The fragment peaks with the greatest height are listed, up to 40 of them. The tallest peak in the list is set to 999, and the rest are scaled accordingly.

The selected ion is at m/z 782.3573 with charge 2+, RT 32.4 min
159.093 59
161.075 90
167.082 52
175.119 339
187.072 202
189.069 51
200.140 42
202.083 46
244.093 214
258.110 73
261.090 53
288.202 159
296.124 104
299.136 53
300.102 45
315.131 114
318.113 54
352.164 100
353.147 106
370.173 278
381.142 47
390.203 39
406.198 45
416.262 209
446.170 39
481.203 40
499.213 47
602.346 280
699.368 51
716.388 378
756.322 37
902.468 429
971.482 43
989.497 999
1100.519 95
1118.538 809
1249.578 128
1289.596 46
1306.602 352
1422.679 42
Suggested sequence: AGEGMESWNWQIR
Confidence: 0.99
Also possible: nothing close
Mods: none | Elemental formula: C68H98N20O21S | Calculated mass: 1562.6936 Da | Error: +4.1 ppm | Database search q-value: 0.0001 | Neutral mass: 1562.700 Da | Stretches of unproven order: A1-E3
Matched peaks:
| m/z | ion |
|---|---|
| 159.09 | Imm-W |
| 161.08 | internal GM-CO |
| 175.12 | y1 |
| 187.07 | internal GE |
| 189.07 | internal GM |
| 244.09 | internal GEG |
| 258.11 | b3 |
| 261.09 | internal ME |
| 288.20 | y2 |
| 300.10 | internal EGM-H2O |
| 315.13 | b4 |
| 318.11 | internal EGM |
| 416.26 | y3 |
| 446.17 | b5 |
| 602.35 | y4 |
| 699.37 | y5-NH3 |
| 716.39 | y5 |
| 902.47 | y6 |
| 971.48 | y7-H2O |
| 989.50 | y7 |
| 1100.52 | y8-H2O |
| 1118.54 | y8 |
| 1249.58 | y9 |
| 1289.60 | y10-NH3 |
| 1306.60 | y10 |

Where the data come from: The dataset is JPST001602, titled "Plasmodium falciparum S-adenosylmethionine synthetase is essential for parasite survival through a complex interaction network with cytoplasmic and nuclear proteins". Sample conditions: organism: Plasmodium falciparum; strain: NF54; extract: streptavidin pull-down of biotinylated proteins; method: nanoLC-MS/MS Orbitrap Exploris 480 DDA positive mode. Digestion was done with trypsin. Peptides were fragmented with HCD.